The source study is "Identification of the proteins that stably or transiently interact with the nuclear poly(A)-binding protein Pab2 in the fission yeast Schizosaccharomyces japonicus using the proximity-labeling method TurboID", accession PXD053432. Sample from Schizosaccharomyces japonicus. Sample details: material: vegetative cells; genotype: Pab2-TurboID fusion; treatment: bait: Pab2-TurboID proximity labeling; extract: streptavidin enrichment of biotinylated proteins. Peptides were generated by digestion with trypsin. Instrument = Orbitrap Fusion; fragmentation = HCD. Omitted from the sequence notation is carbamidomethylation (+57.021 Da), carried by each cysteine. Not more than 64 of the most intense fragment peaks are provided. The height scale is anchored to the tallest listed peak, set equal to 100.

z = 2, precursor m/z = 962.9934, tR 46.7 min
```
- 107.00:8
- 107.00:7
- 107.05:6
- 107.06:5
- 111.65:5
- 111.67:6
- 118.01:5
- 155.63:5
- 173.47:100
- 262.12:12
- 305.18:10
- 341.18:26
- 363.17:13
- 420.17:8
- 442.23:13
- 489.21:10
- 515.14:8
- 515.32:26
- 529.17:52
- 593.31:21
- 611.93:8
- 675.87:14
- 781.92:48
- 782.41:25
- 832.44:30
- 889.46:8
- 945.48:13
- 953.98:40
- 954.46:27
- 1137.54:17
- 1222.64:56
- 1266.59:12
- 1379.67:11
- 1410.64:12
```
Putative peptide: FNTPDKPFTFTNPLSAK [90%]
Modified residues: none
Elemental formula: C90H133N21O26
Calculated mass: 1923.9731 Da
Mass error: -0.4 ppm
From protein: Nucleoporin Nup61 (nup61, B6K6F2)
Location: 277-293
Peaks accounted for: 262.12 = b2; 305.18 = y3; 341.18 = internal PDK; 363.17 = b3; 442.23 = internal TPDK; 515.32 = y5; 675.87 = y12++; 781.92 = y14++; 832.44 = y15++; 889.46 = y16++; 953.98 = precursor-H2O++; 954.46 = precursor-NH3++; 1222.64 = y11; 1410.64 = b12